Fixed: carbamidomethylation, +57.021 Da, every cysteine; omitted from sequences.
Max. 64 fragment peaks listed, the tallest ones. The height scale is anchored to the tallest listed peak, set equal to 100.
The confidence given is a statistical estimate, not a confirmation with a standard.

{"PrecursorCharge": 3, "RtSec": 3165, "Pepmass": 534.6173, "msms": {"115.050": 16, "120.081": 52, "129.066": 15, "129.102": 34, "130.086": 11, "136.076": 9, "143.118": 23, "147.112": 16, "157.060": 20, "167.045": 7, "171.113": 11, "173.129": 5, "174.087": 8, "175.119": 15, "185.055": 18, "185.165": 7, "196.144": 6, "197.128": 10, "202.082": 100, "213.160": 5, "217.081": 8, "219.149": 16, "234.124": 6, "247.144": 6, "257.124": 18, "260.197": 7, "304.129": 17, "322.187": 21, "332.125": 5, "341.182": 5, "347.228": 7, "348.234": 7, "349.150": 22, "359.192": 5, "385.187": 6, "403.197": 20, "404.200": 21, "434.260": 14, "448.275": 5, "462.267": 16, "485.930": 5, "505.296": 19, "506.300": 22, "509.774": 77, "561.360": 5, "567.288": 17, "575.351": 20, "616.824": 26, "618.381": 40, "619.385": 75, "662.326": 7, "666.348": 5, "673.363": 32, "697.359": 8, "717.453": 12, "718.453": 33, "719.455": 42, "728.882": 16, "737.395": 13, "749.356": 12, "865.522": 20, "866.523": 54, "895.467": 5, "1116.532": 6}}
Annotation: 175.119 = y1, 322.187 = y2, 662.326 = y5, 749.356 = y6, 509.774 = y8^2, 567.288 = y9^2, 616.824 = y10^2, 673.363 = y11^2, 737.395 = y12^2, 129.066 = b2, 257.124 = b3, 1116.532 = y9-NH3, 728.882 = y12-NH3^2, 120.081 = imm. F
Top hit: GAQIVDLRSPNEFR - firm, 99%
Modifications: none; Calculated mass: 1600.8322 Da; Precursor mass error: -1.3 ppm; Share of listed intensity explained: 27%; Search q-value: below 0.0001; Organism: Streptococcus mutans; Measured neutral mass: 1600.830 Da; Order not fixed by the main ion series: G1-A2, L7-R8, P10-E12
Likely interfering peptide: SNFVLASSLK/2 at m/z 533.30, with 147.112 = y1, 202.082 = b2, 260.197 = y2, 347.228 = y3, 349.150 = b3, 434.260 = y4, 505.296 = y5, 618.381 = y6, 717.453 = y7

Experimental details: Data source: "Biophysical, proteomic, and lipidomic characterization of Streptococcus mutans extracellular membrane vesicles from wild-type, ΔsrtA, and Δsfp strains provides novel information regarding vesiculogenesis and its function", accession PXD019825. Derived from Streptococcus mutans serotype C. Sample conditions: material: cytoplasmic membrane; medium: Terleckyj defined medium; genotype: srtA deletion. Protein cleavage by trypsin. The experiment used Q Exactive HF as its mass spectrometer.